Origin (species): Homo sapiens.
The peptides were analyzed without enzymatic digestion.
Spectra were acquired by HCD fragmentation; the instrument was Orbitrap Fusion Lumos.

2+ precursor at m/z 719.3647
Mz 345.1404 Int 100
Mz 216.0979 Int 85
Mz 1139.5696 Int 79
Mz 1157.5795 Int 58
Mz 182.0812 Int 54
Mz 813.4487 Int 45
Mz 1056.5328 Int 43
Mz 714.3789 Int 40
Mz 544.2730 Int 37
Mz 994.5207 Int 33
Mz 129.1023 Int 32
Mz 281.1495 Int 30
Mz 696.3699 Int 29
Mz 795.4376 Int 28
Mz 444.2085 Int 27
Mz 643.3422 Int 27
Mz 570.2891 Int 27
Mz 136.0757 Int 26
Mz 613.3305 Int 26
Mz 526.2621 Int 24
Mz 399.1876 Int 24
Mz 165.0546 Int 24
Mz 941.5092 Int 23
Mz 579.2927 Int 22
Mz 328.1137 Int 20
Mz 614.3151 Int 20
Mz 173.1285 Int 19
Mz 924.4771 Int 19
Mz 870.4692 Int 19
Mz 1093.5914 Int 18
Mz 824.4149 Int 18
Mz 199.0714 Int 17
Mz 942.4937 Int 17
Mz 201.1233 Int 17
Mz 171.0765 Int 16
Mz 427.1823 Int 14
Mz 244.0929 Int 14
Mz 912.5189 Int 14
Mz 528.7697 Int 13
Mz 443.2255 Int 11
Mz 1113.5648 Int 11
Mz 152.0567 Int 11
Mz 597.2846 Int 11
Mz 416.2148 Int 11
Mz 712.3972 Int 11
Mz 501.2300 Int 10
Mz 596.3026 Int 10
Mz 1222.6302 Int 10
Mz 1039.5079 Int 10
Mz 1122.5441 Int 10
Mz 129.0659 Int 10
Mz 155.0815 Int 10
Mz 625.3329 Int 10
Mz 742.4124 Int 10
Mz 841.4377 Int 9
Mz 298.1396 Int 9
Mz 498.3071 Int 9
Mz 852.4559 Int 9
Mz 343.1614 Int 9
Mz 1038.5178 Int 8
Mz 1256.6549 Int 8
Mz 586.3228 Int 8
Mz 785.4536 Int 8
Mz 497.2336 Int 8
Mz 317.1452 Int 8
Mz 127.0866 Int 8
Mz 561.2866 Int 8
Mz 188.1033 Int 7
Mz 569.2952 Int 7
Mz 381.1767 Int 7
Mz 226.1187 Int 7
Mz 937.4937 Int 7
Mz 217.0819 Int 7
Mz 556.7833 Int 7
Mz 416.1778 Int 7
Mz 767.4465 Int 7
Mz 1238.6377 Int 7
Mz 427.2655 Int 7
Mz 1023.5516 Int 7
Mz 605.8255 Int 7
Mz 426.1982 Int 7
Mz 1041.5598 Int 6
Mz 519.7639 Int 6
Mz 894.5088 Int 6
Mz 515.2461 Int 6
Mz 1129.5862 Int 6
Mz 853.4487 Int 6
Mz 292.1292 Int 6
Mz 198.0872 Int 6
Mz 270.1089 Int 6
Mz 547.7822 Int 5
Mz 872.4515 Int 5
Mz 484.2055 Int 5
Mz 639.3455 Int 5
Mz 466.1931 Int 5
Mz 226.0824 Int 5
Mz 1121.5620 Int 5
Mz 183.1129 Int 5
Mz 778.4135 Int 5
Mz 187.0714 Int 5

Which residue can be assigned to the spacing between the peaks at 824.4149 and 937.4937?
The step is 113.0788; leucine or isoleucine (L/I) has residue mass 113.0841 and matches it.

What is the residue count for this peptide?
It contains 13 residues.

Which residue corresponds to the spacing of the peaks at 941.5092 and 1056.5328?
Between the peaks lies a gap of 115.0236, matching aspartate (D), for which the residue mass is 115.0269.

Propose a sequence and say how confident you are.
TNEVGLKQADTVY
Confidence: 0.99

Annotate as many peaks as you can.
* 345.1404 = b_3
* 216.0979 = b_2
* 1139.5696 = b_11-H2O
* 1157.5795 = b_11
* 182.0812 = y_1
* 1056.5328 = b_10
* 994.5207 = y_9
* 281.1495 = y_2
* 444.2085 = b_4
* 570.2891 = b_11-H2O^2
* 136.0757 = imm(Y)
* 941.5092 = b_9
* 579.2927 = b_11^2
* 328.1137 = b_3-NH3
* 614.3151 = b_6
* 173.1285 = TV-CO internal
* 924.4771 = b_9-NH3
* 870.4692 = b_8
* 1093.5914 = y_10
* 824.4149 = y_7
* 199.0714 = b_2-NH3
* 201.1233 = TV internal
* 427.1823 = b_4-NH3
* 244.0929 = NE internal
* 528.7697 = b_10^2
* 443.2255 = KQAD internal
* 597.2846 = b_6-NH3
* 416.2148 = a_4
* 501.2300 = b_5
* 596.3026 = b_6-H2O
* 1222.6302 = y_11
* 1039.5079 = b_10-NH3
* 742.4124 = b_7
* 852.4559 = b_8-H2O
* 343.1614 = NEV internal
* 1038.5178 = b_10-H2O
* 1256.6549 = b_12
* 586.3228 = a_6
* 317.1452 = a_3
* 188.1033 = a_2
* 937.4937 = y_8
* 217.0819 = DT internal
* 416.1778 = QADT internal
* 1238.6377 = b_12-H2O
* 427.2655 = GLKQ internal
* 426.1982 = b_4-H2O
* 519.7639 = b_10-H2O^2
* 1129.5862 = a_11
* 853.4487 = b_8-NH3
* 198.0872 = b_2-H2O
* 484.2055 = b_5-NH3
* 226.0824 = NE-H2O internal
* 183.1129 = TV-H2O internal
* 187.0714 = AD internal

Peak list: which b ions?
b2, b3, b4, b5, b6, b7, b8, b9, b10, b11 and b12.

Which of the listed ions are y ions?
y1, y2, y7, y8, y9, y10 and y11.